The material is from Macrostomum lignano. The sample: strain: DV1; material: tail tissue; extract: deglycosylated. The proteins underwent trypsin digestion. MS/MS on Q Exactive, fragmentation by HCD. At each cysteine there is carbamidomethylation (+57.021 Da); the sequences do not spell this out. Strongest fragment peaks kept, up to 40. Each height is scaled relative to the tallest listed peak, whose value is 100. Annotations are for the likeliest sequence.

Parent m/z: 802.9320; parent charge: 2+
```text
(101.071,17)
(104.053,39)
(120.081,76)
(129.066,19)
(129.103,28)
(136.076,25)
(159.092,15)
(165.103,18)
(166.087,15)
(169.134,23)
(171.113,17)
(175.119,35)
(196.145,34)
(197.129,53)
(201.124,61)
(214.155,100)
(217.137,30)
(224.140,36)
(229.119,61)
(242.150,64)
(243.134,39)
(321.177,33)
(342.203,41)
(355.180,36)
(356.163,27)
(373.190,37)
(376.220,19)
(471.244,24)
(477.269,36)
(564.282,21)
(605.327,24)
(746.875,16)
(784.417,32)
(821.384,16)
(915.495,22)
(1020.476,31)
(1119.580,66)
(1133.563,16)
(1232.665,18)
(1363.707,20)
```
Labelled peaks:
y3	321.177
y5	477.269
y6	605.327
y9	915.495
y11	1119.580
y12	1232.665
y13	1363.707
b2	242.150
b3	373.190
y1-H2O	129.103
y8-NH3	784.417
b2-H2O	224.140
b3-H2O	355.180
b3-NH3	356.163
a1	101.071
a2	214.155
internal PV-CO	169.134
internal IG	171.113
internal PV	197.129
imm M	104.053
imm F	120.081
Candidate: QIMIGFNPVQGVSSK
Posterior probability: 0.99
PTMs: none; Formula: C71H117N19O21S; Calculated monoisotopic mass: 1603.8392 Da; Bond coverage: 7 of 14; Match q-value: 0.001; Stretches of unproven order: Q1-I2, G5-F6, N7-V9, G11-V12, S13-K15
Probable co-eluting peptide: DLLELAQEQGMTQK, 2+, precursor 802.41. Ions: b2 229.119, b3 342.203, y3 376.220, b4 471.244, y5 564.282, y7 821.384, y9 1020.476, y10 1133.563